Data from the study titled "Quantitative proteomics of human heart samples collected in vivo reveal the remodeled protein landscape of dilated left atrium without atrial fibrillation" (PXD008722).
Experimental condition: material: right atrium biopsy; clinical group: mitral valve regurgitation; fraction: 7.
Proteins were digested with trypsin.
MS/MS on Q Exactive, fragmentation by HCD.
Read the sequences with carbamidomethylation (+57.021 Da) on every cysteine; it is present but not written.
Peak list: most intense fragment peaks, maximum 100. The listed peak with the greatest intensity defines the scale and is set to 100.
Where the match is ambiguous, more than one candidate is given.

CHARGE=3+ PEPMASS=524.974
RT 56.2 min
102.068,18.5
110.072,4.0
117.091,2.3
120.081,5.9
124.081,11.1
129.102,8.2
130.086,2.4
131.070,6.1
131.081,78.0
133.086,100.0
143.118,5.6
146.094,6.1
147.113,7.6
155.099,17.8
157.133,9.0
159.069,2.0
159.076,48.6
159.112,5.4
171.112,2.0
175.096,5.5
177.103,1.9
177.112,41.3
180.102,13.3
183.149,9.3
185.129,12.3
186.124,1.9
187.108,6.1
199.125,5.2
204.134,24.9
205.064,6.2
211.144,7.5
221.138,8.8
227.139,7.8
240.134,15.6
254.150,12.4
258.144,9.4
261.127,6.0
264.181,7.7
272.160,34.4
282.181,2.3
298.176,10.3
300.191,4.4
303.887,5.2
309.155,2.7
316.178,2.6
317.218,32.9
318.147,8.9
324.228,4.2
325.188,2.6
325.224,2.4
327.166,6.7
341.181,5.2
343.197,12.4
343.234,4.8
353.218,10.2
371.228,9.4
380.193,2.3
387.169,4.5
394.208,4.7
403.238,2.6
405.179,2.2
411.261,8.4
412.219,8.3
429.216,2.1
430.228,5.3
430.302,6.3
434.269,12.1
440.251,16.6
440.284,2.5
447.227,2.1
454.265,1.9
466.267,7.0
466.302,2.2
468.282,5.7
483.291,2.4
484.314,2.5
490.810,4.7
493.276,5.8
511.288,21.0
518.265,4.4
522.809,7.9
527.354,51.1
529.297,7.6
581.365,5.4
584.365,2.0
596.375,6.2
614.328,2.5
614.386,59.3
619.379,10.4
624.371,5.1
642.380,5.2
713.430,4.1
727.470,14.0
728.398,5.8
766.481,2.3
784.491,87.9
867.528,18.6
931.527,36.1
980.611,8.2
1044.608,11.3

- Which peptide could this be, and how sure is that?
  * SALASVIM[+15.9949]GLSPILGK: high

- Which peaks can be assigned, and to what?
  y(1)-H2O: 129.102
y(1)-NH3: 130.086
a(2): 131.081
int. GL-CO: 143.118
y(1): 147.113
int. AL-CO: 157.133
b(2): 159.076
y(3)^2: 159.112
int. GL: 171.112
int. PI-CO: 183.149
int. AL: 185.129
y(2)-H2O: 186.124
y(2)-NH3: 187.108
y(2): 204.134
int. M[+15.9949]G: 205.064
int. PI: 211.144
int. ASV-H2O: 240.134
b(3)-H2O: 254.150
int. ASV: 258.144
int. IM[+15.9949]: 261.127
y(5)^2: 264.181
b(3): 272.160
int. LSP: 298.176
y(3)-NH3: 300.191
y(3): 317.218
int. IM[+15.9949]G: 318.147
int. PIL: 324.228
b(4)-H2O: 325.188
b(4): 343.197
int. LASV: 371.228
int. M[+15.9949]GLS: 405.179
int. LSPI: 411.261
b(5)-H2O: 412.219
b(5): 430.228
y(4): 430.302
y(9)-CH4SO^2: 434.269
int. SVIM[+15.9949]: 447.227
y(9)^2: 466.267
y(10)-CH4SO^2: 490.810
b(6)-H2O: 511.288
y(10)^2: 522.809
y(5): 527.354
b(6): 529.297
y(6)-H2O: 596.375
y(6): 614.386
b(7)-H2O: 624.371
b(7): 642.380
y(7): 727.470
y(8)-H2O: 766.481
y(8): 784.491
y(9)-CH4SO: 867.528
y(9): 931.527
y(10)-CH4SO: 980.611
y(10): 1044.608

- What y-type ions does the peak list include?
  y1, y2, y3, y4, y5, y6, y7, y8, y9 and y10.

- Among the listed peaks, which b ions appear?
  b2, b3, b4, b5, b6 and b7.